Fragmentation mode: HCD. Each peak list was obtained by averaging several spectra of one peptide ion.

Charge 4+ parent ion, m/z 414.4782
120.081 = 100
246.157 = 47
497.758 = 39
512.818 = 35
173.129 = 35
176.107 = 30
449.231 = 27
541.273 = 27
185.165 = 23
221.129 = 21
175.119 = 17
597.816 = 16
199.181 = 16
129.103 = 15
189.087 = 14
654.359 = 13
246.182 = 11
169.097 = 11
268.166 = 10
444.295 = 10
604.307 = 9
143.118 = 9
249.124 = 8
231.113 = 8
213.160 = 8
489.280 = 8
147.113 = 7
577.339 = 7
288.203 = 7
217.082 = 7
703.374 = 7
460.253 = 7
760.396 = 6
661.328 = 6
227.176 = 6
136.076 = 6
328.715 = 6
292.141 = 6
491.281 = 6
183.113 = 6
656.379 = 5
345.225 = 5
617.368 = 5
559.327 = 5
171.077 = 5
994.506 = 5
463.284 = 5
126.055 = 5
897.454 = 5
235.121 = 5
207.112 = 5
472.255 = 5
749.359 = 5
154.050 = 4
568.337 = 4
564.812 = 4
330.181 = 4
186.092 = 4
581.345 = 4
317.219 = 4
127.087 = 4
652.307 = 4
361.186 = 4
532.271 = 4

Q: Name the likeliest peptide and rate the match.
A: FTVLISPHVNK[Carboxymethyl]DAR
Conf.: 99%

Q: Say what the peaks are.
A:
120.081 → imm F
175.119 → y1
185.165 → int(VL-CO)
199.181 → int(LI-CO)
213.160 → int(VL)
221.129 → a2
227.176 → int(LI)
231.113 → b2-H2O
235.121 → int(PH)
246.157 → y2
249.124 → b2
330.181 → b3-H2O
361.186 → y3
449.231 → y7(2+)
497.758 → y8(2+)
532.271 → y9-H2O(2+)
541.273 → y9(2+)
597.816 → y10(2+)
654.359 → y11(2+)
661.328 → y5
749.359 → int(PHVNK[Carboxymethyl]D)
760.396 → y6
897.454 → y7
994.506 → y8

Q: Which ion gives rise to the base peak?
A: The ion at m/z 120.081 is imm F, corresponding to the immonium ion of phenylalanine.

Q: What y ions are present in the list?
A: y1, y2, y3, y5, y6, y7, y8, y9, y10 and y11.

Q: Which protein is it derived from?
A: Small ribosomal subunit protein uS10 (rpsJ, P0A7R5), residues 49 to 62.

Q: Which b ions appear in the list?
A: b2.